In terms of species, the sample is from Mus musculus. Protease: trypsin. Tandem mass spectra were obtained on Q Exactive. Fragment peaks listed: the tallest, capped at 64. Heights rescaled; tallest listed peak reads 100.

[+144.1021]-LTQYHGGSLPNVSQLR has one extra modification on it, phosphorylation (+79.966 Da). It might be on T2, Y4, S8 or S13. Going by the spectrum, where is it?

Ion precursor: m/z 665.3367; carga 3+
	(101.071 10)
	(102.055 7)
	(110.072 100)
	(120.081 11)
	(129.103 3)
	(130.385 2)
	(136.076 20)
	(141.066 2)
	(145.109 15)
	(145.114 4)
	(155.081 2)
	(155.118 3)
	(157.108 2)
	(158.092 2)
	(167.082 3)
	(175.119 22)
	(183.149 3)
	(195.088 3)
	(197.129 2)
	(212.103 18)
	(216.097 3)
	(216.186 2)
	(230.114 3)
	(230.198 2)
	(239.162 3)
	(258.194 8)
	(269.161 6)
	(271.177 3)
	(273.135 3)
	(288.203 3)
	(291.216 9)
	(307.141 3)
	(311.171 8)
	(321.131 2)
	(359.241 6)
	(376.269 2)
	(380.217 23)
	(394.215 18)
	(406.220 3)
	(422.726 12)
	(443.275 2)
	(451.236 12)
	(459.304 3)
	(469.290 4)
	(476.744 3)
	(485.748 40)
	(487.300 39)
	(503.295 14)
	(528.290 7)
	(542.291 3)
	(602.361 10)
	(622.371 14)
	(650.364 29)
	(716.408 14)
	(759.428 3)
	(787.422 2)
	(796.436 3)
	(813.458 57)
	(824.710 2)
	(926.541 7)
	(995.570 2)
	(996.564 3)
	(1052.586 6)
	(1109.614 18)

Ion(s) b5++ at 394.215, b7++ at 451.236 and b4 at 650.364: match for S8, no match for Y4. Ion evidence (y4 at 503.295, y6 at 716.408 and y7 at 813.458) fits S8, not S13. It is S8, and not T2, that fits b5++ at 394.215, b3 at 487.300 and b4 at 650.364. [+144.1021]-LTQYHGGS[+79.9663]LPNVSQLR, with S8 as the site.

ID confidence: very strong
Peak assignments:
175.119  y1
288.203  y2
503.295  y4
602.361  y5
716.408  y6
813.458  y7
926.541  y8
258.194  b1
359.241  b2
487.300  b3
650.364  b4
787.422  b5
394.215  b5++
422.726  b6++
451.236  b7++
157.108  y1-H2O
158.092  y1-NH3
271.177  y2-NH3
796.436  y7-NH3
995.570  y9-H3PO4
1052.586  y10-H3PO4
1109.614  y11-H3PO4
469.290  b3-H2O
485.748  b8-H3PO4++
542.291  b9-H3PO4++
230.198  a1
459.304  a3
622.371  a4
759.428  a5
195.088  HG internal
212.103  PN internal
216.097  SQ internal
230.114  TQ internal
311.171  PNV internal
101.071  Imm-Q
110.072  Imm-H
136.076  Imm-Y
145.109  cleaved tag